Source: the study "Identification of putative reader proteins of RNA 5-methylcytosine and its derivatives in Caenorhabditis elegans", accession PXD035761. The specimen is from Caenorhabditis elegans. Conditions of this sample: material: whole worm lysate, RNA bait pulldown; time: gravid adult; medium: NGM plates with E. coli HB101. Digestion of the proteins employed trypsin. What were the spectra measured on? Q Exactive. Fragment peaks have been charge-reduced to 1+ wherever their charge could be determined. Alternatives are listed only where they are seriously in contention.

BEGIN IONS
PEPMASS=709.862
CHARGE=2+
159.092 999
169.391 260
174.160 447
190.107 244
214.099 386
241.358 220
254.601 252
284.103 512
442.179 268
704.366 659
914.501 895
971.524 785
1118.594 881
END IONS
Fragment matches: 704.366 y6, 914.501 y8 +PI, 971.524 y9 +G, 1118.594 y10 +F, 284.103 b2-NH3, 159.092 immonium W
Interpretation: WNFGPISSINQR, high
Elemental formula: C64H95N19O18; Share of listed intensity explained: 69%; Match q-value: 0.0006; From protein: Polycomb group RING finger protein 3 homolog mig-32 (mig-32, Q19336); Protein's organism: Caenorhabditis elegans